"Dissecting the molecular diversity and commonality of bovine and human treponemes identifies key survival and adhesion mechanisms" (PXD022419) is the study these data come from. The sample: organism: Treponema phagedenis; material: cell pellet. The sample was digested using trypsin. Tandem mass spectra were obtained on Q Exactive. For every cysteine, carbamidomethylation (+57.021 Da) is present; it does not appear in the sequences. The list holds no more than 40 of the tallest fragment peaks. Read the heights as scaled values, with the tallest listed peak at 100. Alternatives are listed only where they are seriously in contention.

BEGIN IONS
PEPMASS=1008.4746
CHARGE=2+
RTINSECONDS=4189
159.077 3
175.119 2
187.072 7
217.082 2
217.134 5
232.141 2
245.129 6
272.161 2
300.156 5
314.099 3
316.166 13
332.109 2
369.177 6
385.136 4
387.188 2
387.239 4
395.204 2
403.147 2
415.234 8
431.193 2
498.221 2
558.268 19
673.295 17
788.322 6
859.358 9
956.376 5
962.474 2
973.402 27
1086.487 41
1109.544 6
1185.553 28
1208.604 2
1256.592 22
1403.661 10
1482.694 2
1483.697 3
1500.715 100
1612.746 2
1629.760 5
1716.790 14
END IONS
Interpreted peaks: y1 = 175.119; y2 = 232.141; y3 = 395.204; y4 = 558.268; y5 = 673.295; y6 = 788.322; y7 = 859.358; y8 = 973.402; y9 = 1086.487; y10 = 1185.553; y11 = 1256.592; y12 = 1403.661; y13 = 1500.715; y14 = 1629.760; y15 = 1716.790; b2 = 187.072; b3 = 300.156; b4 = 387.188; y8-NH3 = 956.376; y13-H2O = 1482.694; y13-NH3 = 1483.697; b4-H2O = 369.177; b5-H2O = 498.221; a2 = 159.077; a3 = 272.161; SE internal = 217.082; PF-CO internal = 217.134; PF internal = 245.129; PFA internal = 316.166; PFAV internal = 415.234
Call: DAISEPFAVINADDYYGR (confident, 99%)
PTMs: none
Elemental formula: C90H130N22O31
Calculated monoisotopic mass: 2014.9272 Da
Explained intensity: 93%
Bonds covered: 16 of 17
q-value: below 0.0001
Source protein: Nucleotidyl transferase domain-containing protein (FUT82_15020, A0A0B7GYW3)
Observed mass: 2014.935 Da
Order not shown by the fragments: D1-A2